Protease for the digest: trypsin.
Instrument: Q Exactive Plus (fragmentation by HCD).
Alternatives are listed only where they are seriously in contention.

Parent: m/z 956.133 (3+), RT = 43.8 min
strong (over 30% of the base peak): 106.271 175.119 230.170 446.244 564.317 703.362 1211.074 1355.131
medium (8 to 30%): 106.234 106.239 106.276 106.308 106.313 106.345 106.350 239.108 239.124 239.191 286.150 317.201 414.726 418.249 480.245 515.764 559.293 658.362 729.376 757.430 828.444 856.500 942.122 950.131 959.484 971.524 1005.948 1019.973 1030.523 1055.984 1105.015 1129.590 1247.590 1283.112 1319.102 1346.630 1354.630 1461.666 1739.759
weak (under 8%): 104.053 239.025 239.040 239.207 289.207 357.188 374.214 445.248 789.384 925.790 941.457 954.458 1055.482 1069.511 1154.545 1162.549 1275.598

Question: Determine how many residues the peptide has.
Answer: The peptide has 23 residues.

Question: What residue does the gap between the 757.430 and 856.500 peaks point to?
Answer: The residue matching the gap of 99.070 is valine (V), residue mass 99.068.

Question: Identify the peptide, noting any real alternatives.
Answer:
- [TMT6plex]-SEPWVMAVC[Carbamidomethyl]GDYDRDVVVNAAQR | firm, 99%

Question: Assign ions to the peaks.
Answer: 104.053 is imm(M), 175.119 is y1, 230.170 is cleaved tag, 286.150 is y2-NH3, 289.207 is a1, 317.201 is b1, 357.188 is y3-NH3, 374.214 is y3, 418.249 is a2, 445.248 is y4, 446.244 is b2, 559.293 is y5, 564.317 is y10++, 658.362 is y6, 703.362 is y12++, 729.376 is b4, 757.430 is y7, 789.384 is y14++, 828.444 is b5, 856.500 is y8, 950.131 is prec-H2O+++, 954.458 is y17++, 959.484 is b6, 971.524 is y9, 1005.948 is b15++, 1019.973 is y18++, 1030.523 is b7, 1055.482 is b16++, 1055.984 is b16++ 13C, 1069.511 is y19++, 1105.015 is b17++, 1129.590 is b8, 1154.545 is b18++, 1162.549 is y20++, 1211.074 is y21++, 1275.598 is y22++, 1346.630 is b10, 1461.666 is b11, 1739.759 is b13

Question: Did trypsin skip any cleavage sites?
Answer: 1 (after R14).

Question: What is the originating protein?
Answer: Insulinase family protein (E8L03_07705, A0ABX6NDZ7), residues 676 to 698 (other genes whose proteins hold it: 1).